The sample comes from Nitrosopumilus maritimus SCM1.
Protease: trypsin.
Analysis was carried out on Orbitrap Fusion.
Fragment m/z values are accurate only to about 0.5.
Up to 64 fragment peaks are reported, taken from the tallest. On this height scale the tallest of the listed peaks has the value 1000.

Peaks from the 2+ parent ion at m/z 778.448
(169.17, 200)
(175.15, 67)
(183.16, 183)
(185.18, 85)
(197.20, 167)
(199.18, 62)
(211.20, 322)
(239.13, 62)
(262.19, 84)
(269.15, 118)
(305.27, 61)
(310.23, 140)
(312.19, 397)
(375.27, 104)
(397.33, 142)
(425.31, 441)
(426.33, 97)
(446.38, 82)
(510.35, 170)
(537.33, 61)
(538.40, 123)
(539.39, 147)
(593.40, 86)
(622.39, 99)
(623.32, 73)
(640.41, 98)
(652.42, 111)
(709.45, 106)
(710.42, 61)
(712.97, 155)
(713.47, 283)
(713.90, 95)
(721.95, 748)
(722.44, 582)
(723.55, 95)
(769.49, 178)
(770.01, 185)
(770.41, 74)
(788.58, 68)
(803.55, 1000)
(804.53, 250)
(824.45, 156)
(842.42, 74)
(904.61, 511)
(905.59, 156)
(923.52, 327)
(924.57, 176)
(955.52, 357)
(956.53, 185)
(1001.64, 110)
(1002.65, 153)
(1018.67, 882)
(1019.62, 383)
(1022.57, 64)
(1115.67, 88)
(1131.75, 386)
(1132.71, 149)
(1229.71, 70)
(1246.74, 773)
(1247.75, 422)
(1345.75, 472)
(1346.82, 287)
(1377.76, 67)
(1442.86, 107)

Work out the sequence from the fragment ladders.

The neutral mass of the precursor (m/z 778.448, 2+) is 1554.881 Da.

With water plus a proton (19.018) as the starting point, the y ladder from the C-terminus reads:
y1 175.15: +156.13 = R
y2 262.19: +87.04 = S
y3 375.27: +113.08 = L/I
y4 446.38: +71.11 = A
y5 593.40: +147.02 = F
y7 803.55: +210.15 = a gap (could be L/I + P, in either order)
y8 904.61: +101.06 = T
y9 1018.67: +114.06 = N
y10 1131.75: +113.08 = L/I
y11 1246.74: +114.99 = D
y12 1345.75: +99.01 = V
y13 1442.86: +97.11 = P
The last y ion falls 113.03 short of MH+, which corresponds to L/I

b series | from N-terminus | start H+ (1.007):
b2 211.20: +210.19 = a gap (could be L/I + P, in either order)
b3 310.23: +99.03 = V
b4 425.31: +115.08 = D
b5 538.40: +113.09 = L/I
b6 652.42: +114.02 = N

Combined: LPVDLNT[gap 210.15]FALSR. These steps give only the mass of each gap. Any L could be I.

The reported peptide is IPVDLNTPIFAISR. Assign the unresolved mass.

210.15: PI, 210.137 by calculation
Calculated mass 1554.877 Da; observed 1554.881 Da.

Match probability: 99%
Annotation: 175.15 y1+ | 262.19 y2+ | 375.27 y3+ | 446.38 y4+ | 593.40 y5+ | 803.55 y7+ | 904.61 y8+ | 1018.67 y9+ | 1131.75 y10+ | 1246.74 y11+ | 1345.75 y12+ | 1442.86 y13+ | 721.95 y13++ | 211.20 b2+ | 310.23 b3+ | 425.31 b4+ | 538.40 b5+ | 652.42 b6+ | 1001.64 y9-NH3+ | 1229.71 y11-NH3+ | 712.97 y13-H2O++ | 183.16 a2+ | 397.33 a4+ | 510.35 a5+ | 769.49 parent-H2O++ | 426.33 b4+ isotope | 804.53 y7+ isotope | 905.59 y8+ isotope | 1019.62 y9+ isotope | 1132.71 y10+ isotope | 1247.75 y11+ isotope | 1346.82 y12+ isotope